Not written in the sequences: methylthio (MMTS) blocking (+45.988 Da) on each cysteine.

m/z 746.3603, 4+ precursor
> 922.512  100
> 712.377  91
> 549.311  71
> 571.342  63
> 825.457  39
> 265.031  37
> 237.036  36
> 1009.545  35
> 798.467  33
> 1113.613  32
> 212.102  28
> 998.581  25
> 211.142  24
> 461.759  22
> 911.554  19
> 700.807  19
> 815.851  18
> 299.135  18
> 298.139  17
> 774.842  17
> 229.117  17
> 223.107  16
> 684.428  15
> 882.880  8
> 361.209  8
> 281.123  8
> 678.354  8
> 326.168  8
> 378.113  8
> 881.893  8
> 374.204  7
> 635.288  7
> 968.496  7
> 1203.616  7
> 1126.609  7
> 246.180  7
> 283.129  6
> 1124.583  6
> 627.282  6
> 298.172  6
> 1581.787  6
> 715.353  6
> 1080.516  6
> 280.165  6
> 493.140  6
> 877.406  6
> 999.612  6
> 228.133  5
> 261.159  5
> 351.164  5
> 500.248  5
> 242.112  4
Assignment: DLSHMVGHFQTM[Oxidation]FTNPNSPLYGAVFR
Reliability: 0.45
Also possible: DLSHM[Oxidation]VGHFQTMFTNPNSPLYGAVFR, probability 0.40
Localization is not certain.
From protein: Oxalate--CoA ligase (PCS60, P38137)
Protein positions: 36-61
Precursor neutral mass: 2981.412 Da
Fragment ions for the leading candidate: 211.142 [internal PL], 212.102 [internal NP], 228.133 [internal GAV], 229.117 [b2], 280.165 [internal SPL-H2O], 281.123 [internal PNS-H2O], 298.139 [b3-H2O], 298.172 [internal SPL], 299.135 [internal PNS], 374.204 [internal PLY], 461.759 [y8++], 549.311 [y5], 627.282 [b11++], 700.807 [b12++], 712.377 [y6], 815.851 [b14-H2O++], 825.457 [y7], 877.406 [b8], 881.893 [b15++], 922.512 [y8], 1009.545 [y9], 1203.616 [y11-NH3]

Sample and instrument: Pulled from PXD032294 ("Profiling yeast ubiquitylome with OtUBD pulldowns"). Sample organism: Saccharomyces cerevisiae. Recorded for this sample: material: whole cell lysate, affinity pulldown eluate; medium: YPD; time: mid-exponential phase. Digestion: trypsin. Source instrument: Q Exactive.